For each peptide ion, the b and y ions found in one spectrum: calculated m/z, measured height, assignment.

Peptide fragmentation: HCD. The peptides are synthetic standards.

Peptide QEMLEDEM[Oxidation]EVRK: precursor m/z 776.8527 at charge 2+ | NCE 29
147.113 <7>(y_1)  258.108 <81>(b_2)  303.214 <36>(y_2)
389.149 <64>(b_3)  402.282 <30>(y_3)  531.325 <25>(y_4)
582.782 <25>(y_9²⁺)  648.302 <35>(y_10²⁺)  678.360 <13>(y_5)
703.800 <31>(b_11²⁺)  712.823 <11>(y_11²⁺)  807.403 <45>(y_6)
922.430 <65>(y_7)  1051.472 <100>(y_8)  1164.557 <67>(y_9)
1295.597 <61>(y_10)

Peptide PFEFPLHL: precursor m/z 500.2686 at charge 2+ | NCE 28
132.102 <6>(y_1)  245.128 <57>(b_2)  269.161 <76>(y_2)
374.171 <47>(b_3)  382.245 <5>(y_3)  434.721 <33>(b_7²⁺)
479.298 <69>(y_4)  521.239 <24>(b_4)  618.292 <11>(b_5)
626.366 <55>(y_5)  731.376 <37>(b_6)  755.409 <76>(y_6)
902.477 <100>(y_7)

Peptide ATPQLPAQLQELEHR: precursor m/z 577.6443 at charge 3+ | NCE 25
173.092 <14>(b_2)  312.178 <3>(y_2)  441.220 <3>(y_3)
554.305 <8>(y_4)  610.823 <36>(y_10²⁺)  667.365 <31>(y_11²⁺)
683.347 <8>(y_5)  731.394 <8>(y_12²⁺)  779.920 <100>(y_13²⁺)
811.406 <8>(y_6)  924.490 <3>(y_7)  1220.638 <11>(y_10)

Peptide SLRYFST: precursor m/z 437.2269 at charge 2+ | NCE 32
120.066 <100>(y_1)  201.123 <14>(b_2)  207.098 <27>(y_2)
357.224 <59>(b_3)  520.288 <45>(b_4)  667.356 <81>(b_5)
673.330 <29>(y_5)  754.388 <40>(b_6)  786.414 <5>(y_6)

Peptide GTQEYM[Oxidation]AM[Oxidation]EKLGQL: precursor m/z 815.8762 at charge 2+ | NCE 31
132.102 <10>(y_1)  159.076 <26>(b_2)  260.160 <38>(y_2)
287.135 <55>(b_3)  317.182 <31>(y_3)  416.178 <100>(b_4)
430.266 <22>(y_4)  526.759 <3>(y_9²⁺)  558.361 <81>(y_5)
579.241 <31>(b_5)  601.247 <5>(b_10²⁺)  608.291 <17>(y_10²⁺)
657.789 <5>(b_11²⁺)  672.812 <2>(y_11²⁺)  687.404 <53>(y_6)
726.276 <16>(b_6)  736.842 <10>(y_12²⁺)  750.329 <8>(b_13²⁺)
797.313 <14>(b_7)  834.439 <52>(y_7)  905.476 <98>(y_8)
944.349 <7>(b_8)  1052.511 <70>(y_9)  1073.391 <10>(b_9)
1201.486 <5>(b_10)  1215.575 <71>(y_10)  1314.570 <17>(b_11)
1344.617 <37>(y_11)  1371.592 <12>(b_12)

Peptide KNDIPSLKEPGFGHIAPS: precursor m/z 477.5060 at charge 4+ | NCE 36
106.050 <8>(y_1)  203.103 <71>(y_2)  243.145 <6>(b_2)
274.140 <3>(y_3)  358.172 <23>(b_3)  448.764 <1>(b_8²⁺)
471.256 <42>(b_4)  507.600 <100>(b_14³⁺)  513.285 <21>(b_9²⁺)
517.284 <1>(y_15³⁺)  545.295 <19>(b_15³⁺)  561.811 <1>(b_10²⁺)
568.309 <5>(b_5)  568.974 <18>(b_16³⁺)  570.296 <1>(y_11²⁺)
590.322 <6>(b_11²⁺)  655.341 <6>(b_6)  663.856 <1>(b_12²⁺)
692.367 <26>(b_13²⁺)  718.880 <1>(y_14²⁺)  760.896 <28>(b_14²⁺)
768.425 <9>(b_7)  882.447 <2>(y_9)  896.520 <2>(b_8)
1025.563 <1>(b_9)

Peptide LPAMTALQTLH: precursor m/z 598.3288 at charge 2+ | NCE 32
156.077 <100>(y_1)  211.144 <37>(b_2)  269.161 <18>(y_2)
282.181 <33>(b_3)  370.208 <24>(y_3)  392.222 <3>(y_7²⁺)
413.222 <6>(b_4)  498.267 <16>(y_4)  514.269 <4>(b_5)
541.787 <91>(y_10²⁺)  585.307 <13>(b_6)  611.351 <27>(y_5)
682.388 <29>(y_6)  698.391 <3>(b_7)  783.436 <52>(y_7)
826.449 <3>(b_8)  914.476 <48>(y_8)  927.497 <5>(b_9)
985.514 <55>(y_9)  1082.566 <11>(y_10)

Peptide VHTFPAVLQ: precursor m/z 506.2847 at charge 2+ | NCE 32
147.076 <100>(y_1)  237.135 <14>(b_2)  243.129 <6>(b_4²⁺)
260.160 <39>(y_2)  291.655 <2>(b_5²⁺)  338.182 <17>(b_3)
433.250 <2>(b_8²⁺)  485.251 <14>(b_4)  653.341 <28>(b_6)
752.409 <26>(b_7)  865.493 <7>(b_8)